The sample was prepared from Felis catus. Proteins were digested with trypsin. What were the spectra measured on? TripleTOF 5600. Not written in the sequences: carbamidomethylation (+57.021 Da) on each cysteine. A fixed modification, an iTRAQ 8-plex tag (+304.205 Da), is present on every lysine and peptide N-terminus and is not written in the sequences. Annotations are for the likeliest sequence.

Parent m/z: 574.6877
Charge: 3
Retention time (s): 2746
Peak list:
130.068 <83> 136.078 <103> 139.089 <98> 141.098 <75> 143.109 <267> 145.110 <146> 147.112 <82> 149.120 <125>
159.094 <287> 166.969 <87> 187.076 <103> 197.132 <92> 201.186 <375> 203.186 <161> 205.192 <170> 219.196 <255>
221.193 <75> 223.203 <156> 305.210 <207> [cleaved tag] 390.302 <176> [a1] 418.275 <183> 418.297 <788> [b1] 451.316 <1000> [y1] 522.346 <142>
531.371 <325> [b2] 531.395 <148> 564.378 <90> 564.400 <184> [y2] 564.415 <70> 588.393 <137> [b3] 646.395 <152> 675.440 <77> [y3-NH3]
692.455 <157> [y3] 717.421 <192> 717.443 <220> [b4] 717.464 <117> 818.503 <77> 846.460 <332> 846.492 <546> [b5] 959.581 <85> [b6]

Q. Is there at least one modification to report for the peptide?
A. No reportable modification.

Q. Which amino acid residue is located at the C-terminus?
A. K, lysine.

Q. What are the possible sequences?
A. LIGEELAQLK (prob. 0.99)

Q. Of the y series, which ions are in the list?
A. y1, y2 and y3.

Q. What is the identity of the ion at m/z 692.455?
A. The ion y3 accounts for m/z 692.455: the last 3 residues (QLK), charge 1+.